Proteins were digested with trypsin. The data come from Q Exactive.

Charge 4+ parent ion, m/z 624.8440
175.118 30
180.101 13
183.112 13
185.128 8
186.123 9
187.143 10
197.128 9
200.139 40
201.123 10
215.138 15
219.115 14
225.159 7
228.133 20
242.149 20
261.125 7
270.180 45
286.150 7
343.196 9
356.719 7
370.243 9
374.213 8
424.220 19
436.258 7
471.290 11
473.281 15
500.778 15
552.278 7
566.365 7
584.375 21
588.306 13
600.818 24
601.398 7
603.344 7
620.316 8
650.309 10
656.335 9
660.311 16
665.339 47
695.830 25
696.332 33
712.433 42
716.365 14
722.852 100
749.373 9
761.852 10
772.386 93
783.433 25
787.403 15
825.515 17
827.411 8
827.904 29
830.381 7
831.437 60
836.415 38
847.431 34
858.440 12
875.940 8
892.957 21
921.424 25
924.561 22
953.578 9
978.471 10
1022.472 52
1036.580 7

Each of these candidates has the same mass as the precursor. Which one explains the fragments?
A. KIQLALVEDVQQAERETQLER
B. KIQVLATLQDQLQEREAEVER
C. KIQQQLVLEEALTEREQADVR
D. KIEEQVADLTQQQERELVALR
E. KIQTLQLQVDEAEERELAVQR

E, i.e. KIQTLQLQVDEAEERELAVQR. Ion matches (b and y): 3 for A, 2 for B, 4 for C, 1 for D and 17 for E.

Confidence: confident
Labelled peaks: 722.852: y12^2; 772.386: y13^2; 665.339: y11^2; 712.433: b6; 200.139: int(QV-28); 836.415: y14^2; 175.118: y1; 827.904: y14-17^2; 600.818: y10^2; 892.957: y15^2; 584.375: b5; 228.133: int(QV); 242.149: int(IQ); 825.515: b7; 473.281: y4; 500.778: y8^2; 215.138: int(TL); 471.290: b4; 187.143: int(TL-28); 953.578: b8; 197.128: int(TL-18); 370.243: b3; 343.196: int(IQT); 656.335: y11-18^2; 827.411: y14-18^2; 185.128: int(LA); 286.150: y2-17; 566.365: b5-18; 436.258: y7^2; 356.719: b6^2; 225.159: b2-17